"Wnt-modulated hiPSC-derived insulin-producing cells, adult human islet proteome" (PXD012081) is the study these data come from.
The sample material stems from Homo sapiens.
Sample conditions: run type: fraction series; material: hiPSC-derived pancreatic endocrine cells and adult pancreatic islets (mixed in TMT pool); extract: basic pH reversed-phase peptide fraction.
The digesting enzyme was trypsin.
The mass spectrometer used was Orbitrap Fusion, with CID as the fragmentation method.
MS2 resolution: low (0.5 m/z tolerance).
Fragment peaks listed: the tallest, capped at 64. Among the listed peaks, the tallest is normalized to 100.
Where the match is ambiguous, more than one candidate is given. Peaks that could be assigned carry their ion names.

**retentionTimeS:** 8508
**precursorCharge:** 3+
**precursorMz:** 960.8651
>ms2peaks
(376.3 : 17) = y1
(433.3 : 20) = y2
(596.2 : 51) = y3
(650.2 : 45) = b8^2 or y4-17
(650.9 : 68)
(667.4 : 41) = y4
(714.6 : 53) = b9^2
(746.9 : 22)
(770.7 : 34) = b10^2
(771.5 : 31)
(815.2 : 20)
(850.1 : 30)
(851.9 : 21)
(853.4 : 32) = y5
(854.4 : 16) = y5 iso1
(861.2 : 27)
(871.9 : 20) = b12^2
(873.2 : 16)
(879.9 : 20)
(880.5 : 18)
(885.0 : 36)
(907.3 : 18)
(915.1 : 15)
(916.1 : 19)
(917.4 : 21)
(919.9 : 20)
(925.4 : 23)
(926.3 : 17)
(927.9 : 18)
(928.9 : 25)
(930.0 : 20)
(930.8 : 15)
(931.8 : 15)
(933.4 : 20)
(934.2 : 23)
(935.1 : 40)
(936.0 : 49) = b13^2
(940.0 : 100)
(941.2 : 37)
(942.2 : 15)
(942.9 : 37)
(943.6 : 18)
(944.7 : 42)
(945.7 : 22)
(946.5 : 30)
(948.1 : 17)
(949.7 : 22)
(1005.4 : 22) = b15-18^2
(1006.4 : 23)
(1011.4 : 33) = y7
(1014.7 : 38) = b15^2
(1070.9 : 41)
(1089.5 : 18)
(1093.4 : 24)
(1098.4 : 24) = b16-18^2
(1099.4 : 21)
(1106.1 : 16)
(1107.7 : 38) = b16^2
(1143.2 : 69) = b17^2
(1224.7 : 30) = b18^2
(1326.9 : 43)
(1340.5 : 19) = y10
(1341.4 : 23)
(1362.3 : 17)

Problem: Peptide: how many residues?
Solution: Residues: 20.

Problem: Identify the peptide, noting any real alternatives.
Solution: (tmt)-EK(tmt)GQGLLDQISNQASWAYGK(tmt)
Conf.: 0.99

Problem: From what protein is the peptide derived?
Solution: SEC14 domain and spectrin repeat-containing protein 1 (SESTD1, Q86VW0), residues 436 to 455.